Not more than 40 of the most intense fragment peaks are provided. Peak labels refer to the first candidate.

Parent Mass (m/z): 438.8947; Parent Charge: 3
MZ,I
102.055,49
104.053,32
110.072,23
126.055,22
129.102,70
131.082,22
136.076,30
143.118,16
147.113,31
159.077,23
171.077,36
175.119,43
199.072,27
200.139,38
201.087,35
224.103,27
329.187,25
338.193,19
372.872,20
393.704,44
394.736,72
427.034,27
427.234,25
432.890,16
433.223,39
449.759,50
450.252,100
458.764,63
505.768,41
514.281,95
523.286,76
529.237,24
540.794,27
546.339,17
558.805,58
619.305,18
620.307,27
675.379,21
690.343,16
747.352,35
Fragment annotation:
450.252 → y7-NH3++
514.281 → y8-H2O++
523.286 → y8++
394.736 → y6++
458.764 → y7++
558.805 → y9++
449.759 → y7-H2O++
102.055 → immonium E
175.119 → y1
171.077 → a2
201.087 → int(AE)
199.072 → b2
329.187 → y5-H2O++
159.077 → int(SA)
131.082 → int(SA-CO)
675.379 → y5
372.872 → y9+++
338.193 → y5++
546.339 → y4
432.890 → parent-H2O+++
ID: (-17.03)-QSAEQLEDKKR
Assignment confidence: 99%
Not ruled out: nothing close
Elemental formula: C54H91N17O21; Intensity explained: 59%; Bond coverage: 7 of 10; Precursor neutral mass: 1313.662 Da; Order not fixed by the main ion series: Q1-S2, D8-K10

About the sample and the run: In terms of species, the sample is from Homo sapiens. Sample details: material: glioblastoma cell line cells. The fragments were produced by HCD.